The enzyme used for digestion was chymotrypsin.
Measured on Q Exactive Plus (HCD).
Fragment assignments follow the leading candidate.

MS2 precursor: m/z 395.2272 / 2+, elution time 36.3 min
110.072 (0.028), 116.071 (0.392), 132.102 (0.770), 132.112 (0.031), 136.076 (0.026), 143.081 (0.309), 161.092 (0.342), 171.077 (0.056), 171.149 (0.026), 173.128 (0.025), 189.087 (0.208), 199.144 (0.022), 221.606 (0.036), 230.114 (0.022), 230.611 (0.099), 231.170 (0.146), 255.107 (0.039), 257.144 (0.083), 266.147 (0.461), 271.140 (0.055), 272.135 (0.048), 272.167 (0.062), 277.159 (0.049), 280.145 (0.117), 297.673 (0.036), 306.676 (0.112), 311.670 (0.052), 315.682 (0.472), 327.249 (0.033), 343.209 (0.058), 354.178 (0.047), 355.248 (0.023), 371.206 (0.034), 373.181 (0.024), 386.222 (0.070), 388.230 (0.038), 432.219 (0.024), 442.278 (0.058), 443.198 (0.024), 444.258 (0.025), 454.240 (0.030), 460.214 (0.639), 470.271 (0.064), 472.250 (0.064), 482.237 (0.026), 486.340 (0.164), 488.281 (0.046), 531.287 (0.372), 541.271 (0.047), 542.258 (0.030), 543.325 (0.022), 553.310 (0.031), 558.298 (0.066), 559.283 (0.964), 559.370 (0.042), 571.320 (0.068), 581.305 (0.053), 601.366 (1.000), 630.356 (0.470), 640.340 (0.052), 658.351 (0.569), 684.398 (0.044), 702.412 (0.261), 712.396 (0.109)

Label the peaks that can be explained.
- y1, 132.102
- y2, 231.170
- y4, 486.340
- y5, 601.366
- y6, 702.412
- b2, 189.087
- b4, 460.214
- b4 2+, 230.611
- b5, 559.283
- b5 2+, 280.145
- b6, 658.351
- y6-H2O, 684.398
- b2-H2O, 171.077
- b4-H2O 2+, 221.606
- b5-H2O, 541.271
- b5-NH3, 542.258
- b5-H2O 2+, 271.140
- b6-H2O, 640.340
- a2, 161.092
- a4, 432.219
- a5, 531.287
- a6, 630.356
- p-H2O 2+, 386.222
- internal VV-CO, 171.149
- internal VV, 199.144
- internal DR, 272.135
- internal RVV, 355.248
- internal DRV, 371.206
- internal TDR, 373.181
- internal DRVV, 470.271
- internal TDRV, 472.250

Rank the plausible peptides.
STDRVVL (confident, 99%)

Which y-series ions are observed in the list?
y1, y2, y4, y5 and y6.

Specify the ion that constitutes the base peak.
m/z 601.366 is y5: the last 5 residues (DRVVL), charge 1+.

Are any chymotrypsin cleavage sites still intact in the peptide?
There are none.

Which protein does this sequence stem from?
Heterogeneous nuclear ribonucleoprotein K (HNRNPK, P61978), residues 188 to 194.